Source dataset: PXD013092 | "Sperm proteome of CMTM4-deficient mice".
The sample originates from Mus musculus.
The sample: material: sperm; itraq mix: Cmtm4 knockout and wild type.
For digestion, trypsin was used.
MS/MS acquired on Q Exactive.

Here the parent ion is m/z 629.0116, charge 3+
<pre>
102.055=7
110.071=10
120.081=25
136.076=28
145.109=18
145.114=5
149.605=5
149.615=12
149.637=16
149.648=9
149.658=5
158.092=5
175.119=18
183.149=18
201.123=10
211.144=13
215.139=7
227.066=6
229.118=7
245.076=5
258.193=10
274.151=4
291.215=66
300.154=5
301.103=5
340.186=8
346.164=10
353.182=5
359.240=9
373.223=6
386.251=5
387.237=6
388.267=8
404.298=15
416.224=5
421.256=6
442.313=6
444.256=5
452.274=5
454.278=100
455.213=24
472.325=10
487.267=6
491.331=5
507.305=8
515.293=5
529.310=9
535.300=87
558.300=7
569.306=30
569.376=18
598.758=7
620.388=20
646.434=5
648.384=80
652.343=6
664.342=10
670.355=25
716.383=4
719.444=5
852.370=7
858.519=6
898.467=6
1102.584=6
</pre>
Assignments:
- 454.278: y2
- 535.300: b3
- 648.384: b4
- 291.215: y1
- 569.306: y3
- 136.076: imm(Y)
- 670.355: y4
- 455.213: internal-PLED
- 620.388: a4
- 183.149: internal-IP-CO
- 145.109: whole tag
- 211.144: internal-IP
- 258.193: b1
- 201.123: internal-DL-CO
- 507.305: a3
- 340.186: internal-PLE
- 102.055: imm(E)
- 215.139: internal-LT
- 229.118: internal-DL
- 421.256: b2
- 652.343: y4-H2O
- 898.467: y6
- 1102.584: b8
- 858.519: b6
- 227.066: internal-ED-H2O
- 245.076: internal-ED
Proposed peptide: [iTRAQ4plex]-IYNIPLEDLTN[Deamidated]YK[iTRAQ4plex] (confident)
Elemental formula: C82[13C]6H137N17[15N]2O26; Monoisotopic mass: 1884.0124 Da; Precursor error: +0.3 ppm; Share of listed intensity explained: 66%; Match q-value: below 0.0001; Protein match: Stabilizer of axonemal microtubules 1 (Saxo1, B1AXP3); Protein's organism: Mus musculus